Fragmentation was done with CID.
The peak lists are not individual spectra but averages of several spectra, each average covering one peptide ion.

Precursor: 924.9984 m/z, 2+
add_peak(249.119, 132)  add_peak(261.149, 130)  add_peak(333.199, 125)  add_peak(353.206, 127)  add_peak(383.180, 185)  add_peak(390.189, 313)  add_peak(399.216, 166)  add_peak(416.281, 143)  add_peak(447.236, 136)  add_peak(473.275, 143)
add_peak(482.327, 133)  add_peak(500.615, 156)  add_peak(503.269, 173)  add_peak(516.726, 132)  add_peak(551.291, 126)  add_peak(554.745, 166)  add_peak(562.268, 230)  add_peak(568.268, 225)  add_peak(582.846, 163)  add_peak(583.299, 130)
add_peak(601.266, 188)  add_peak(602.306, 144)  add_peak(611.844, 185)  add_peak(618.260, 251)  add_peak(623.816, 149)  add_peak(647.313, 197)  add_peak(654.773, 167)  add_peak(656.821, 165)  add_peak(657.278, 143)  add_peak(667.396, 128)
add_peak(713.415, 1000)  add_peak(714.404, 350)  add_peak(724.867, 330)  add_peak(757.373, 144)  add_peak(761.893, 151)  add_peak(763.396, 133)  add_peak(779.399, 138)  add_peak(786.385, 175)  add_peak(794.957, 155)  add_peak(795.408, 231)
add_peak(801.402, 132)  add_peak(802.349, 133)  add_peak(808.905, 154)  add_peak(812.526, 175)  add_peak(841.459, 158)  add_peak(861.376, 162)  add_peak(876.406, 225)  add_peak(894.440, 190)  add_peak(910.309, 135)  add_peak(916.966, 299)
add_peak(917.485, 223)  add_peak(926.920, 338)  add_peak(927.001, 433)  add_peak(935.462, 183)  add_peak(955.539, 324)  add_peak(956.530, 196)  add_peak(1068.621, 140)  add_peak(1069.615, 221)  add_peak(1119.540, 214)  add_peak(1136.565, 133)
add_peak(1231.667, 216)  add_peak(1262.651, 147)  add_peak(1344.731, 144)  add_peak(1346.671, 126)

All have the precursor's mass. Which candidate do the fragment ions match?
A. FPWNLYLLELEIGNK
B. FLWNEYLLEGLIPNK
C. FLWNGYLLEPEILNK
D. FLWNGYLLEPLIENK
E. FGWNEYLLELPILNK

Answer: D

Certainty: very high, 99%
Peak labels:
m/z 261.149: y2
m/z 390.189: y3
m/z 447.236: b3
m/z 503.269: y4
m/z 601.266: b5-NH3
m/z 713.415: y6
m/z 786.385: y13-NH3++
m/z 876.406: b7-H2O
m/z 894.440: b7
m/z 955.539: y8
m/z 956.530: y8 M+1
m/z 1068.621: y9
m/z 1119.540: b9-NH3
m/z 1136.565: b9
m/z 1231.667: y10
m/z 1346.671: b11